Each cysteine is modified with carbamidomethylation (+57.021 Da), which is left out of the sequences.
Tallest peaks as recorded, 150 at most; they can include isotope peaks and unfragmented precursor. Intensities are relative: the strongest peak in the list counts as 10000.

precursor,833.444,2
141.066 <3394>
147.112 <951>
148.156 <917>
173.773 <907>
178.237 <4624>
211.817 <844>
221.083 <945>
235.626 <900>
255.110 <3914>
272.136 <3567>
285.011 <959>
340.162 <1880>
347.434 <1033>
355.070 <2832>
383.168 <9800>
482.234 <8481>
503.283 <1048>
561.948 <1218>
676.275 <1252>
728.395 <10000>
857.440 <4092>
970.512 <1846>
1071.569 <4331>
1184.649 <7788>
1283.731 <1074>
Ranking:
1. [+43.0058]-PNQVLTIEPQNELK, 85%
Elemental formula: C72H120N20O25
Theoretical neutral mass: 1664.8733 Da
Explained intensity: 75%
Cleavages seen: 10 of 13
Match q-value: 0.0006
Assignments: 141.066 b1, 147.112 y1, 255.110 b2, 340.162 int PQN, 383.168 b3, 482.234 b4, 503.283 y4, 728.395 y6, 857.440 y7, 970.512 y8, 1071.569 y9, 1184.649 y10, 1283.731 y11

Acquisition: The study's record names Spodoptera frugiperda and Trichoplusia ni. Sample conditions: strain: High Five; material: cells; extract: tryptic peptides, high pH reversed-phase prefractionated; method: MaxQuant Andromeda peak list, HCD FTMS. Enzymatic digestion was performed using trypsin. The software merged each recognised isotope cluster into one peak at charge 1.